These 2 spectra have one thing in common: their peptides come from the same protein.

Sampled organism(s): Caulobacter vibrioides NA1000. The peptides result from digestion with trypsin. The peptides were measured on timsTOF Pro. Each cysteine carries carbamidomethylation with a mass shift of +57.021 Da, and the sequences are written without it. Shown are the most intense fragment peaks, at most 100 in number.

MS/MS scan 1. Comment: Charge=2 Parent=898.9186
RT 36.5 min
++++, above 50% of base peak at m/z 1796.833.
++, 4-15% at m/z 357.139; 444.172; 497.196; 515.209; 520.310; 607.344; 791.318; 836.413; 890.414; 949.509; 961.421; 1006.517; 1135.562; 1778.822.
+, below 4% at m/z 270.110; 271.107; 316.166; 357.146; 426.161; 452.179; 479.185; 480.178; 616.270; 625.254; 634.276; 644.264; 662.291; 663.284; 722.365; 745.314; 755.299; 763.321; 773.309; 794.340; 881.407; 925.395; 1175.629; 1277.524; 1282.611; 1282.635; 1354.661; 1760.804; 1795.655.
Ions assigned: 1796.83 prec, 1006.52 y9, 515.21 b6, 607.34 y5, 520.31 y4, 791.32 b8, 836.41 y7, 1135.56 y10, 890.41 prec-NH3 2+, 357.14 b4, 444.17 b5, 961.42 b10, 497.20 b6-H2O, 426.16 b5-H2O, 1282.64 y11, 644.26 b7-H2O, 722.37 y6, 773.31 b8-H2O, 763.32 a8, 270.11 b3, 1277.52 b13
Peptide: GPDSSAFEGINDSPYLK, near certain

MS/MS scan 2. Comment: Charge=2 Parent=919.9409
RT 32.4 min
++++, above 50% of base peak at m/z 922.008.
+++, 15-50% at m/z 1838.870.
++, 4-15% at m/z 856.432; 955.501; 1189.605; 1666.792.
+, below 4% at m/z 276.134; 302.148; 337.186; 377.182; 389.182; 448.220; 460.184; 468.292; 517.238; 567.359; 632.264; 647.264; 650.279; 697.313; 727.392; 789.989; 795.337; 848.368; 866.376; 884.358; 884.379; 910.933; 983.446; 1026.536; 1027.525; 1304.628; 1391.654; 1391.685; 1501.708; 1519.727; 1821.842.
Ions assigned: 1838.87 prec, 856.43 y7, 955.50 y8, 1666.79 y14, 1189.61 y10, 727.39 y6, 650.28 b6, 1026.54 y9, 302.15 b3-H2O, 567.36 y5, 468.29 y4, 1519.73 y13, 910.93 prec-H2O 2+, 448.22 b4, 1501.71 y13-H2O, 517.24 b5-H2O, 1391.65 y12, 632.26 b6-H2O, 1304.63 y11, 795.34 b7-H2O, 884.38 b8, 866.38 b8-H2O, 377.18 int. TFQ, 983.45 b9, 460.18 int. AVEC
Peptide: ATFQSDYAVECVHIAK, near certain

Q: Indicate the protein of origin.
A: Aerobic-type carbon monoxide dehydrogenase, large subunit CoxL (CCNA_00021, A0A0H3C4A2).

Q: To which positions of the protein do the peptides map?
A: ATFQSDYAVECVHIAK (411-426), GPDSSAFEGINDSPYLK (490-506).

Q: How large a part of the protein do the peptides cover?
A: 33 of 730 residues covered (5%).